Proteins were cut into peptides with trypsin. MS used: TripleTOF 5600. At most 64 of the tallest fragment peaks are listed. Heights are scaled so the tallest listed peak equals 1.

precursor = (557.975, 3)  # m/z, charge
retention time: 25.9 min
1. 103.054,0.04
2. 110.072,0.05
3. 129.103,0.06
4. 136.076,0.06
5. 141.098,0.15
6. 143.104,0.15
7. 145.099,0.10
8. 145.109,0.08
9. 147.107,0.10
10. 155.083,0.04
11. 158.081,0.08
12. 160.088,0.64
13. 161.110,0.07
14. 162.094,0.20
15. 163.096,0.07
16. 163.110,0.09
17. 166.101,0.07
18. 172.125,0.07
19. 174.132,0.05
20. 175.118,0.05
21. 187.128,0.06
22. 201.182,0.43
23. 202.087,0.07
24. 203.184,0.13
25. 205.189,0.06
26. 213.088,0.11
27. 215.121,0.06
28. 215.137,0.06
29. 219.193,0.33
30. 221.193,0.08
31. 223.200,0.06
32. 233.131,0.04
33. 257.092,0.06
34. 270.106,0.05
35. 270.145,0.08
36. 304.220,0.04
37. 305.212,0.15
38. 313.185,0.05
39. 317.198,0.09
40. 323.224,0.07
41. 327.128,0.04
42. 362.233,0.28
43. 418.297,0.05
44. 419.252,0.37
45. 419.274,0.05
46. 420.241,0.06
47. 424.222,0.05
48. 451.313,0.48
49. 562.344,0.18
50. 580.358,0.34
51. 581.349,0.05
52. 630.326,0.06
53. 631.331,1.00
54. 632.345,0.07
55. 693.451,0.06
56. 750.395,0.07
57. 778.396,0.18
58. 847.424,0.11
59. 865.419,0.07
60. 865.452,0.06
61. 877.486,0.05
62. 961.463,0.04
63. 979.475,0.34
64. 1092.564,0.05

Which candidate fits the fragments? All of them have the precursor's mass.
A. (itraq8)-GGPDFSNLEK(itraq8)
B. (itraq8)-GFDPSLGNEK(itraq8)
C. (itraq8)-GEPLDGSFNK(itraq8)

The answer is (itraq8)-GGPDFSNLEK(itraq8), option A.

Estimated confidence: 99%
Peak assignments: 631.33 -> b4, 451.31 -> y1, 419.25 -> b2, 979.48 -> b7, 580.36 -> y2, 362.23 -> b1, 778.40 -> b5, 562.34 -> y2-H2O, 305.21 -> cleaved tag, 847.42 -> b6-H2O, 213.09 -> internal PD, 865.45 -> b6, 693.45 -> y3, 1092.56 -> b8, 877.49 -> y5-NH3, 270.11 -> internal GPD, 155.08 -> internal GP, 961.46 -> b7-H2O